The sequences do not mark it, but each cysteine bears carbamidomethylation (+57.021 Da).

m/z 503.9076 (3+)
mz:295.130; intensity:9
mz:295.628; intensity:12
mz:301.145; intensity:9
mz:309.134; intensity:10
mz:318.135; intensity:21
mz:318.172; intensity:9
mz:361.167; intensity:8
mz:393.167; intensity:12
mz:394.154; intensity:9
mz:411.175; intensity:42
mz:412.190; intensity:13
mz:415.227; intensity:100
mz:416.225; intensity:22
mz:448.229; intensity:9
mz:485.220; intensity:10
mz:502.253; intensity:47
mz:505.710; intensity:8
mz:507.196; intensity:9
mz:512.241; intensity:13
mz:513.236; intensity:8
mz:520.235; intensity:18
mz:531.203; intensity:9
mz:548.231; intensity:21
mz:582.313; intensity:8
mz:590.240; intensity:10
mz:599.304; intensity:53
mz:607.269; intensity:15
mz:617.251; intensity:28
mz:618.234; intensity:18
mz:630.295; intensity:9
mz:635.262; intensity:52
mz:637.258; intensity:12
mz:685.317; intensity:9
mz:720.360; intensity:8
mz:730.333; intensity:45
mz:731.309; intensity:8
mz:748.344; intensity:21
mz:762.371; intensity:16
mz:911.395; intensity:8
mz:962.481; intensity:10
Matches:
1. CLHHSIYPSPGNK [99%]
Mods: only the fixed ones
Monoisotopic mass: 1508.7194 Da
Bonds covered: 8 of 12
Identified fragments: y3 (318.17) | y4 (415.23) | y5 (502.25) | y6 (599.30) | y7 (762.37) | y9 (962.48) | b3 (411.18) | b4 (548.23) | b5 (635.26) | b5++ (318.14) | b6 (748.34) | b7 (911.40) | y3-NH3 (301.15) | b3-H2O (393.17) | b5-H2O (617.25) | b5-H2O++ (309.13) | b6-H2O (730.33) | a4 (520.24) | a5 (607.27)

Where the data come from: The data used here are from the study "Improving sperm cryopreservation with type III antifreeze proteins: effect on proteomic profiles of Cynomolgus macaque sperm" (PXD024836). The sample: organism: Macaca fascicularis; material: sperm. The enzyme used for digestion was trypsin. Acquired on timsTOF Pro.